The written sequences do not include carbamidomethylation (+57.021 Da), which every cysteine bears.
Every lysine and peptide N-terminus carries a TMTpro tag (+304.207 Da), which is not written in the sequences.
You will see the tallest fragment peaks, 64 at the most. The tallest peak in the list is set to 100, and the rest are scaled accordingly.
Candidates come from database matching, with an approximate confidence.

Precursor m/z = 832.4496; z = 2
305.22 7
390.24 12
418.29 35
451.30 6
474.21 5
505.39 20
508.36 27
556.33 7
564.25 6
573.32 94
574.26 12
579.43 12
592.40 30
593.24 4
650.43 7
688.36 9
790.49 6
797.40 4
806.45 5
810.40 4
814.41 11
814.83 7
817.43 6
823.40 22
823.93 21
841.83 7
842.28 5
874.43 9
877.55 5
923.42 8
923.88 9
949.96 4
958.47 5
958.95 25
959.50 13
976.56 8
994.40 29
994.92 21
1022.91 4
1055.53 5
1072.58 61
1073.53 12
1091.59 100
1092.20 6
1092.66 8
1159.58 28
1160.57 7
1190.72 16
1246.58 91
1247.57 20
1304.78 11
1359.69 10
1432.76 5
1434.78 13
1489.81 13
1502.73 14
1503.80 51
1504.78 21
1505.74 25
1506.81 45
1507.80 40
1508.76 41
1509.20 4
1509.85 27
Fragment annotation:
| m/z | ion |
|---|---|
| 474.21 | y4 |
| 573.32 | y5 |
| 688.36 | y6 |
| 874.43 | y8 |
| 1072.58 | y10 |
| 1159.58 | y11 |
| 1246.58 | y12 |
| 418.29 | b1 |
| 505.39 | b2 |
| 592.40 | b3 |
| 790.49 | b5 |
| 877.55 | b6 |
| 976.56 | b7 |
| 1091.59 | b8 |
| 1190.72 | b9 |
| 1304.78 | b10 |
| 1489.81 | b12 |
| 556.33 | y5-NH3 |
| 1055.53 | y10-NH3 |
| 390.24 | a1 |
| 564.25 | a3 |
| 823.40 | prec-H2O^2+ |
| 574.26 | y5 iso1 |
| 593.24 | b3 iso1 |
| 1073.53 | y10 iso1 |
| 1160.57 | y11 iso1 |
| 1247.57 | y12 iso1 |
Proposed peptide: LSSPTSVDVNGQR (very strong)
Calculated monoisotopic mass: 1662.8862 Da; Precursor mass error: -0.9 ppm; Matched intensity: 54%; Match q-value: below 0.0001; Precursor neutral mass: 1662.885 Da; Residues whose order the peaks leave open: P4-T5, G11-Q12

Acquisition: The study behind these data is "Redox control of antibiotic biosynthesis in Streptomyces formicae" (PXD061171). Taxon: Streptomyces formicae. Sample conditions: material: whole-cell biomass; medium: SFM agar; time: 5 days growth. Digested with trypsin. Note that the data were acquired on Orbitrap Eclipse with CID fragmentation. MS2 resolution: low (0.5 m/z tolerance).